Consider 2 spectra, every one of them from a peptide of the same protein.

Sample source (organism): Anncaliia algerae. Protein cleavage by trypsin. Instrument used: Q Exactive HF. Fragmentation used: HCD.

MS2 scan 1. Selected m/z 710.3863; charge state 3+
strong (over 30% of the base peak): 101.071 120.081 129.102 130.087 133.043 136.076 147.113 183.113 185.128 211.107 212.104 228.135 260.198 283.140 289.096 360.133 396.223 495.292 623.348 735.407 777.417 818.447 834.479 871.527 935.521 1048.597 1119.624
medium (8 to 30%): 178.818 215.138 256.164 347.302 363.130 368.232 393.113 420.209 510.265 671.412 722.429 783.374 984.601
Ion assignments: y1 (147.113); y2 (260.198); y6 (735.407); y7 (834.479); y8 (935.521); y9 (1048.597); y10 (1119.624); b2 (228.135); b5 (510.265); b6 (623.348); b7 (722.429); y1-H2O (129.102); y1-NH3 (130.087); y6-CH4SO (671.412); y8-CH4SO (871.527); b2-NH3 (211.107); int(PNA) (283.140); int(C(cam)QA) (360.133); int(PNAL) (396.223); int(PNALV) (495.292); immonium Q (101.071); immonium C(cam) (133.043)
Ranked matches:
1) LNPNALVC(cam)QALTVM(ox)NTIIK (almost certain)

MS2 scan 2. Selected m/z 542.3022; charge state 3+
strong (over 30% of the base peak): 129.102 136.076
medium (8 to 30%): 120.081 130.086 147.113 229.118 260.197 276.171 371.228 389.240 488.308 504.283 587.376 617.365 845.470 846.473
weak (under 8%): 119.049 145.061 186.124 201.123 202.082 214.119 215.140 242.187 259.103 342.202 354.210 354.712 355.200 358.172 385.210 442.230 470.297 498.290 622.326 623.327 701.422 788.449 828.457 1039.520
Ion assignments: y1 (147.113); y2 (260.197); y3 (389.240); y4 (488.308); y5 (587.376); y6 (701.422); y7 (788.449); y8 (845.470); b2 (276.171); b4 (504.283); b5 (617.365); y1-H2O (129.102); y1-NH3 (130.086); y2-H2O (242.187); y3-H2O (371.228); y4-H2O (470.297); b3-H2O^2 (186.124); int(GS) (145.061); int(ID-CO) (201.123); int(SN) (202.082); int(NV) (214.119); int(ID) (229.118); int(GSN) (259.103); int(IDL) (342.202); int(GSNV) (358.172); int(NVVE) (442.230); immonium F (120.081); immonium Y (136.076); y8+i (846.473)
Ranked matches:
1) FKIDLYGSNVVEIK (almost certain)

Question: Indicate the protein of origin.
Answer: Polar tube protein 2 (H312_03393, A0A059EWU7).

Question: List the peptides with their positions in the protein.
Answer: LNPNALVCQALTVMNTIIK (151-169), FKIDLYGSNVVEIK (173-186).

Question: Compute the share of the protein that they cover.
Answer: They cover 11% of the protein, 33 of its 308 residues.